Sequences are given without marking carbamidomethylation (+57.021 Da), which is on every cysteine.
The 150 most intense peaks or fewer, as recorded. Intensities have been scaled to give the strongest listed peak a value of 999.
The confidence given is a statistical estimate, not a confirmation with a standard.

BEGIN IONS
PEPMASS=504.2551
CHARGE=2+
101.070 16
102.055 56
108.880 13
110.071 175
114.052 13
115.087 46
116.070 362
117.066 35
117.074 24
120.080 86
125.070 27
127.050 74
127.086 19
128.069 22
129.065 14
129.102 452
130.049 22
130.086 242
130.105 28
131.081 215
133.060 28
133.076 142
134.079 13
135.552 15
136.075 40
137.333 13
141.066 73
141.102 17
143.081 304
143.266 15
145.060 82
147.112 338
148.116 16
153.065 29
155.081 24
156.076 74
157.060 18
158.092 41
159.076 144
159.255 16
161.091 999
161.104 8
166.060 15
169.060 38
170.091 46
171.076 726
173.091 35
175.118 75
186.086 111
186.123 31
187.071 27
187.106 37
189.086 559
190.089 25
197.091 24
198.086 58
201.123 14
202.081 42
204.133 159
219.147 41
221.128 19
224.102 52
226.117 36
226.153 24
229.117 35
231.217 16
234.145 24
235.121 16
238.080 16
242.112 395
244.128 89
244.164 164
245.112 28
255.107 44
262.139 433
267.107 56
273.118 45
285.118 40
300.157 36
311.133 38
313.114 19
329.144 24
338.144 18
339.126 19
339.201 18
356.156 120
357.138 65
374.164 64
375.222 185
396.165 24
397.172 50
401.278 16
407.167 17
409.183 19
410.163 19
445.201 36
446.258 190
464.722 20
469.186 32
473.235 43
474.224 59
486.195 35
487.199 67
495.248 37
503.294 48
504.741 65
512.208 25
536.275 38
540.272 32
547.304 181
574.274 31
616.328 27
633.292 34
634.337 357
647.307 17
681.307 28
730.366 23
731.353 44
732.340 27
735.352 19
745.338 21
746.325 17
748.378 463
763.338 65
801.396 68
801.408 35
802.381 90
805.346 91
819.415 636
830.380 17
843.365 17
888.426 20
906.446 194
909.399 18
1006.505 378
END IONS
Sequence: TSANSTALDK [0.99]
Calculated mass: 1006.4931 Da | Precursor error: +2.5 ppm | Matched intensity: 63% | Protein match: glycerol kinase (DASC09_035780, A0AAV5QQ15) | Precursor neutral mass: 1006.496 Da
Assignments: y1 147.11 | y2 262.14 | y3 375.22 | y4 446.26 | y5 547.30 | y6 634.34 | y7 748.38 | y8 819.42 | y9 906.45 | b2 189.09 | b4 374.16 | y1-H2O 129.10 | y1-NH3 130.09 | y2-H2O 244.13 | y2-NH3 245.11 | y6-H2O 616.33 | y7-H2O 730.37 | y7-NH3 731.35 | y8-H2O 801.41 | b2-H2O 171.08 | b3-H2O 242.11 | b4-H2O 356.16 | b4-NH3 357.14 | a2 161.09 | precursor-H2O++ 495.25 | SA-CO internal 131.08 | SA-H2O internal 141.07 | TA-H2O internal 155.08 | AN-CO internal 158.09 | SA internal 159.08 | TA internal 173.09 | AN internal 186.09 | LD-CO internal 201.12 | NS internal 202.08 | LD internal 229.12 | SAN-H2O internal 255.11 | SAN internal 273.12 | y1-H2O 13C 130.11 | y1 13C 148.12 | b2 13C 190.09

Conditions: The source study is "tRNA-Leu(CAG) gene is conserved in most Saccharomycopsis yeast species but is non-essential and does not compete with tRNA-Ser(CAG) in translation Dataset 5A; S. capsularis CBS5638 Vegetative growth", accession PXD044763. The sample was prepared from Saccharomycopsis capsularis. Proteolysis: trypsin. Source instrument: Q Exactive. These are deconvoluted peaks, so an ion of higher charge, the precursor included, can appear at its 1+ m/z.